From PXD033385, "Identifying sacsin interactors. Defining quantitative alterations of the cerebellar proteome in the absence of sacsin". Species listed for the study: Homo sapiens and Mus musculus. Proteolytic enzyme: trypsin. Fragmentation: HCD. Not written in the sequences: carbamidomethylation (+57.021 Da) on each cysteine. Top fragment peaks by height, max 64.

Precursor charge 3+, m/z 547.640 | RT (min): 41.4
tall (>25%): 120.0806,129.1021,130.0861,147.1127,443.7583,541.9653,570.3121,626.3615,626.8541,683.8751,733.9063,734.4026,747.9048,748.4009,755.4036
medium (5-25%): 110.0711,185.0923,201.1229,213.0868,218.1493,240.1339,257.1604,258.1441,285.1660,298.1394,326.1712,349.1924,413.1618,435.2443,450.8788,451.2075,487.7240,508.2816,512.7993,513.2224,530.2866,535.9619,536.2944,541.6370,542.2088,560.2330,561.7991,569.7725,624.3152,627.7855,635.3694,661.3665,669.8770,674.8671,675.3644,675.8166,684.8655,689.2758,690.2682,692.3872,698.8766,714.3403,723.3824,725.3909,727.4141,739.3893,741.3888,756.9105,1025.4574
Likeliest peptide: QRIIDEIRDLNQK
Conf.: 0.99
Mods: none
Formula: C69H121N23O23
Monoisotopic mass: 1639.9006 Da
Intensity explained: 59%
Observed mass: 1639.898 Da
Order not shown by the fragments: Q1-R2, I3-D5, I7-R8
Ion assignments:
683.8751: b11 2+
129.1021: y1-H2O
541.9653: prec-NH3 3+
748.4009: b12 2+ M+1
626.3615: b5
570.3121: b9 2+
147.1127: y1
747.9048: b12 2+
755.4036: b6
443.7583: y7 2+
130.0861: y1-NH3
626.8541: b10 2+
258.1441: y2-NH3
739.3893: b12-NH3 2+
508.2816: y8 2+
675.3644: b11-NH3 2+
669.8770: y11-H2O 2+
541.6370: prec-H2O 3+
435.2443: y7-NH3 2+
674.8671: b11-H2O 2+
512.7993: b8 2+
561.7991: b9-NH3 2+
257.1604: y2-H2O
727.4141: a6
285.1660: b2
Likely also present: FPAEDEFPDLSSHNNHMAK (4+, m/z 547.24): y2 218.1493, y3 349.1924, b5 560.2330, b6 689.2758, y9 1025.4574